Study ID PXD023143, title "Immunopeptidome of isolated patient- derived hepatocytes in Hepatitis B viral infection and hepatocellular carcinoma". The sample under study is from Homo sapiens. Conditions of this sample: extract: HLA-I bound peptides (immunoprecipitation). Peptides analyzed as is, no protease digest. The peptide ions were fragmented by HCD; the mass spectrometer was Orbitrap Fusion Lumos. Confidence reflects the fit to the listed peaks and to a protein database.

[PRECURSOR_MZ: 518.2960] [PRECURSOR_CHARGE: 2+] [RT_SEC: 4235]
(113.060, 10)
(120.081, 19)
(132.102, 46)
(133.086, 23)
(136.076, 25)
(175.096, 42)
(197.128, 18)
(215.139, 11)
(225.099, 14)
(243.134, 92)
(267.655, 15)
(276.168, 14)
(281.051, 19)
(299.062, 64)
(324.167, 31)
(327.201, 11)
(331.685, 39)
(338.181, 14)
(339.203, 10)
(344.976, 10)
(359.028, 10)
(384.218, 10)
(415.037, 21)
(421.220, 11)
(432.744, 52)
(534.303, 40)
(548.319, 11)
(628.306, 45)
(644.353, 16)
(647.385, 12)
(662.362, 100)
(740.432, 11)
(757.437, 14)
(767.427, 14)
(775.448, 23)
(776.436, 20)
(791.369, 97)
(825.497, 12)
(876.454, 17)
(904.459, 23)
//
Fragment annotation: 132.102 [y1 +L]; 225.099 [b2 +HS]; 324.167 [b3 +V]; 421.220 [b4 +P]; 534.303 [b5 +L]; 267.655 [b5²⁺]; 662.362 [b6 +Q]; 331.685 [b6²⁺]; 775.448 [b7 +L]; 243.134 [y2-H2O]; 644.353 [b6-H2O]; 757.437 [b7-H2O]; 197.128 [internal-VP]; 339.203 [internal-PLQ]
Proposed peptide: HSVPLQLEL
Confidence: 0.99
Modifications: none
Elemental formula: C47H78N12O14
Monoisotopic mass: 1034.5760 Da
Error: +1.4 ppm
Backbone bonds with an ion: 7 of 8
Source protein: Tumor necrosis factor receptor type 1-associated DEATH domain protein (TRADD, Q15628)
Neutral mass: 1034.577 Da
Another precursor seems to contribute: SHLPLVEEL (2+, m/z 518.79): 338.181 [b3]; 548.319 [b5]; 647.385 [b6]; 776.436 [b7]